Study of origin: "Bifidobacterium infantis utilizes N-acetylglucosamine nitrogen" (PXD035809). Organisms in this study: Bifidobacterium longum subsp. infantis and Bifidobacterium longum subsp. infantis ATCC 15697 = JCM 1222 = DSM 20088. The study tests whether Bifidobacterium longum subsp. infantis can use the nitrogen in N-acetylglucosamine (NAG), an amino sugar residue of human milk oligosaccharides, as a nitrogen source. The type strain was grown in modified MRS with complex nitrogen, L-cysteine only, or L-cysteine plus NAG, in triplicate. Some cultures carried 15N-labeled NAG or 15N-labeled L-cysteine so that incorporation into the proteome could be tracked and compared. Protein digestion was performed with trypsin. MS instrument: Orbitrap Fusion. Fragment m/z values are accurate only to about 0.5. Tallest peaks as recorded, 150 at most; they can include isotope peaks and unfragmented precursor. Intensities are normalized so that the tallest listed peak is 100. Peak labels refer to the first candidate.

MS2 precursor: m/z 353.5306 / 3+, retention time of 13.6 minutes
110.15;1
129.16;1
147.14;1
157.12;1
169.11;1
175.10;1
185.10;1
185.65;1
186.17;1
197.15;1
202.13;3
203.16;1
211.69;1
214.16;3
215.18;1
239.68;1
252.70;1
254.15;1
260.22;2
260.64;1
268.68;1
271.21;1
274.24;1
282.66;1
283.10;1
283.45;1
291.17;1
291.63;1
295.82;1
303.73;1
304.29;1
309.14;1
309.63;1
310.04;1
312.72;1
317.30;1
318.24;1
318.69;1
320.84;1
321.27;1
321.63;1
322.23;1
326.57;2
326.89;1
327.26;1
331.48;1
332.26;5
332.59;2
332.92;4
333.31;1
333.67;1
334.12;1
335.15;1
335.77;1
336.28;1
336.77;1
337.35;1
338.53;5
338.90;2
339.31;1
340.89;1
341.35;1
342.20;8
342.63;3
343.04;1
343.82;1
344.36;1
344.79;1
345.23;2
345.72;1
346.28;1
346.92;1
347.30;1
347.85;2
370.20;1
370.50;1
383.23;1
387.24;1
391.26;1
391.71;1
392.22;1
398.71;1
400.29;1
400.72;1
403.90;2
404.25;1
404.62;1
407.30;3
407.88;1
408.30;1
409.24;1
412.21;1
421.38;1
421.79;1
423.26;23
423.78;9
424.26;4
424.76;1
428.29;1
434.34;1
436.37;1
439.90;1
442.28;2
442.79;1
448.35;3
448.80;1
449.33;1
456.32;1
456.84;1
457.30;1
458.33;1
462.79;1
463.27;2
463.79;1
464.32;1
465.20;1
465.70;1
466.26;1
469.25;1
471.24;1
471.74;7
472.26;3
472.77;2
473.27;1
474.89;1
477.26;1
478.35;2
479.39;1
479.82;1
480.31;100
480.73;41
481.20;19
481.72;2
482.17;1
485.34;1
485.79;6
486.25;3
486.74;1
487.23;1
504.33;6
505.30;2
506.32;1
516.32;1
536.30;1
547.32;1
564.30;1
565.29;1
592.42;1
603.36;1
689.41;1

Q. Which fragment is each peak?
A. [(407.30, "y3 +M(+15.99)IK"), (478.35, "y4 +A"), (345.23, "y6^2 +PN"), (423.26, "y7^2 +R"), (480.31, "y8^2 +N"), (214.16, "b2 +VN"), (342.20, "a3"), (479.39, "y4 13C")]

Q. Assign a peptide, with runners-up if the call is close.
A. VNRPNAM(+15.99)IK [99%]

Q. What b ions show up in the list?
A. b2.

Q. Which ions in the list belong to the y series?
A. y3, y4, y6, y7 and y8.

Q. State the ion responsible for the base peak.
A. The m/z 480.31 peak is y8^2, meaning the last 8 residues (NRPNAMIK), charge 2+.

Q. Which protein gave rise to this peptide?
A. Transaldolase (tal, B7GQV5, Bifidobacterium longum), residues 130 to 138.